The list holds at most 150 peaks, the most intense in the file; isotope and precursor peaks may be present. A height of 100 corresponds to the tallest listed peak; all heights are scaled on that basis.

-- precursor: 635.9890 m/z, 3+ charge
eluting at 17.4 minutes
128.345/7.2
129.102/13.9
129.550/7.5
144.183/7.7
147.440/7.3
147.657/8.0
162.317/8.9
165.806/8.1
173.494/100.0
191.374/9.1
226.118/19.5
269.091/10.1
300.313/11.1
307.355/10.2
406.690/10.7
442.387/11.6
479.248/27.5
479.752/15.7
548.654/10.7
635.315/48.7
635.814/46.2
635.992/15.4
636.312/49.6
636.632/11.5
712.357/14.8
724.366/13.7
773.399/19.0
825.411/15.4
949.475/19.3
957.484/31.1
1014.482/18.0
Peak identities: 479.248: y(12)++; 479.752: y(12)++ M+1; 635.992: precursor+++; 712.357: y(17)++; 724.366: b(7)+; 773.399: y(10)+; 949.475: b(9)+; 957.484: y(12)+
Putative peptide: KEPQPSGPQPSGGAGGGGGKR 60%
Observed mass: 1904.945 Da

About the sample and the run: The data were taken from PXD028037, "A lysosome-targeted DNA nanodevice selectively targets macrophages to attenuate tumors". Origin (species): Mus musculus. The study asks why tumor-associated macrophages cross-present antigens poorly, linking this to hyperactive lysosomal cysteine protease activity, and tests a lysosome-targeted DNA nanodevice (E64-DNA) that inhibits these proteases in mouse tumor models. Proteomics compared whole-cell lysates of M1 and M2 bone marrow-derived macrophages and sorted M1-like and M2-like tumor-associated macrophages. The protein sample was treated with trypsin for digestion. Note that the data were acquired on Orbitrap Fusion Lumos with HCD fragmentation.